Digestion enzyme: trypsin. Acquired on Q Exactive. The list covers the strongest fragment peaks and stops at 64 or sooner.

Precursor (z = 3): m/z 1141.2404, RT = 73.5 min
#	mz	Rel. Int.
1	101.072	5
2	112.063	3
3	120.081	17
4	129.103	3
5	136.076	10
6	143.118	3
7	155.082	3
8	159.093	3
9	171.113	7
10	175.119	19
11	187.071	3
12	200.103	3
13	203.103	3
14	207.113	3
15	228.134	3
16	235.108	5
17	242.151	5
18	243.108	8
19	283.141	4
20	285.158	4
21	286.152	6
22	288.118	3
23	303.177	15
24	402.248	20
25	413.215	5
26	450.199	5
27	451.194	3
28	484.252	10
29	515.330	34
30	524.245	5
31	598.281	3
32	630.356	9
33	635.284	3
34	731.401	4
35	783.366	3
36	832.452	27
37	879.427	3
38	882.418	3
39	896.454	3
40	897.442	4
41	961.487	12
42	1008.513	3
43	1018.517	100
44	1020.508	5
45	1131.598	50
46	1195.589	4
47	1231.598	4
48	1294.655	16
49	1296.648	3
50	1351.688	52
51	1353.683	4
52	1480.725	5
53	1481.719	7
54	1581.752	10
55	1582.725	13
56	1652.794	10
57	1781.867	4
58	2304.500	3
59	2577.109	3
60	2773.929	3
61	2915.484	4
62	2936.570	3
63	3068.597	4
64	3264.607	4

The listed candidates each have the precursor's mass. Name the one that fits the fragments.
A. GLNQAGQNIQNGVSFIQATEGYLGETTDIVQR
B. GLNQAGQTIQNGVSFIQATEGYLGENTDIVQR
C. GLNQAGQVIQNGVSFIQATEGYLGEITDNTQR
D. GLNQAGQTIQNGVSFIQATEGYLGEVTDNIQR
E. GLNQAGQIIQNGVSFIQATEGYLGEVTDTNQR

Choice A (GLNQAGQNIQNGVSFIQATEGYLGETTDIVQR).

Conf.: firm, 99%
Labelled peaks: 1018.52 [y9]; 1351.69 [y12]; 1131.60 [y10]; 515.33 [y4]; 832.45 [y7]; 402.25 [y3]; 175.12 [y1]; 120.08 [F immonium]; 1294.66 [b13]; 303.18 [y2]; 961.49 [y8]; 1652.79 [y15]; 484.25 [b5]; 136.08 [Y immonium]; 630.36 [y5]; 243.11 [internal-NQ]; 171.11 [b2]; 1481.72 [y13 13C]; 286.15 [y2-NH3]; 524.25 [b6-NH3]; 1480.73 [y13]; 101.07 [Q immonium]; 235.11 [internal-SF]; 413.22 [b4]; 242.15 [internal-IQ]; 731.40 [y6]; 1195.59 [b12]; 285.16 [b3]; 288.12 [internal-TEG]; 143.12 [a2]; 207.11 [internal-SF-CO]; 879.43 [b9-NH3]; 187.07 [internal-EG]; 783.37 [b8]; 882.42 [y16-NH3++]; 896.45 [b9]; 200.10 [internal-QA]; 228.13 [internal-LN]; 203.10 [internal-TT]